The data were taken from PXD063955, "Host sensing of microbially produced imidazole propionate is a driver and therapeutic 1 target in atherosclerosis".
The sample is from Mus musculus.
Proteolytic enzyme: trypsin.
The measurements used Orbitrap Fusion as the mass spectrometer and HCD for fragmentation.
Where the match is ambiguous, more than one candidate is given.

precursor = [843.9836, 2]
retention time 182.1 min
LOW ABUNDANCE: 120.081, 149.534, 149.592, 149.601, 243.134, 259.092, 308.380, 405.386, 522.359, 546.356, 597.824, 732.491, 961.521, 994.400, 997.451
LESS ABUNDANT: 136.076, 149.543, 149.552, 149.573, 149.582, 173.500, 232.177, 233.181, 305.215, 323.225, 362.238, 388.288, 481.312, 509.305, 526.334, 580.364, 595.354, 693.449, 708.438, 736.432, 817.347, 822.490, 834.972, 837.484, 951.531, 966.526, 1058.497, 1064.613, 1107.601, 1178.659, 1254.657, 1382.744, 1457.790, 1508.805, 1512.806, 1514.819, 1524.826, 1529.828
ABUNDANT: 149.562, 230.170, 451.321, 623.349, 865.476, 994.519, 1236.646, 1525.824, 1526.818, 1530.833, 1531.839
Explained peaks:
- y1 +K[TMTpro], 451.32
- y2 +E, 580.36
- y3 +L, 693.45
- y4 +E, 822.49
- y5 +E, 951.53
- y6 +L, 1064.61
- y7 +N, 1178.66
- b1 +[TMTpro]-G, 362.24
- b2 +F, 509.31
- b3 +N, 623.35
- b4 +L, 736.43
- b5 +E, 865.48
- b6 +E, 994.52
- b7 +L, 1107.60
- b8 +E, 1236.65
- a2, 481.31
- a3, 595.35
- a4, 708.44
- a5, 837.48
- a6, 966.53
- p-H2O++, 834.97
- int LE, 243.13
- int EE, 259.09
- imm F, 120.08
- cleaved tag, 305.22
First choice: [TMTpro]-GFNLEELEK[TMTpro] - confident
Formula: C64[13C]14H125N13[15N]4O23 | Monoisotopic mass: 1685.9485 Da | Intensity explained: 48% | Cleavages seen: 8 of 8 | Protein: Guanine nucleotide-binding protein-like 3 (Gnl3, Q8CI11) | Residues the ladder does not order: none